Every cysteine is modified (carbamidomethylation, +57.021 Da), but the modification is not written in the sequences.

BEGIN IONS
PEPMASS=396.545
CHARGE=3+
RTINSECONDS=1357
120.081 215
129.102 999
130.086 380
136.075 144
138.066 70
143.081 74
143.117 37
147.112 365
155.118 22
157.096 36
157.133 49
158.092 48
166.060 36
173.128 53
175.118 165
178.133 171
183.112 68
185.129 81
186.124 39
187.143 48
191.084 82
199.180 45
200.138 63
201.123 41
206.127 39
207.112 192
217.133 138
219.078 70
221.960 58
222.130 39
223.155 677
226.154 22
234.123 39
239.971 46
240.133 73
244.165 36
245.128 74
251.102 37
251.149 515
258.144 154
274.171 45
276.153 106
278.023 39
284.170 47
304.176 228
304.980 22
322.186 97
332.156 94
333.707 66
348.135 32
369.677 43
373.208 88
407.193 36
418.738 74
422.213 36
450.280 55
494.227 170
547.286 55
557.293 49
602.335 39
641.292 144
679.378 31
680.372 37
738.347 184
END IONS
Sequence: HIAKPFSMEK - 0.99
Molecular formula: C54H86N14O14S; Calculated monoisotopic mass: 1186.6169 Da; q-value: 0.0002; Protein: Protein Jumonji (Jarid2, Q62315); Position in protein: 1049-1058; Taxon: Mus musculus; Order taken from the database: H1-I2
Peak labels:
mz,ion
129.102,y1-H2O
223.155,a2
251.149,b2
130.086,y1-NH3
147.112,y1
304.176,b3-H2O
120.081,imm(F)
738.347,y6
494.227,y4
258.144,y2-H2O
641.292,y5
217.133,b4-NH3++
276.153,y2
322.186,b3
332.156,PFS internal
191.084,SM-CO internal
185.129,IA internal
245.128,PF internal
219.078,SM internal
200.138,AK internal
450.280,b4
157.133,IA-CO internal
274.171,b5++
369.677,y6++
407.193,y3
226.154,KP internal

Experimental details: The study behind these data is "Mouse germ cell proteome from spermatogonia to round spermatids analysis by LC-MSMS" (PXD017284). Organism: Mus musculus. The sample: material: male germ cells; fraction: fraction 4. The proteins were cleaved with trypsin. Fragment spectra were generated by HCD and measured on Q Exactive HF.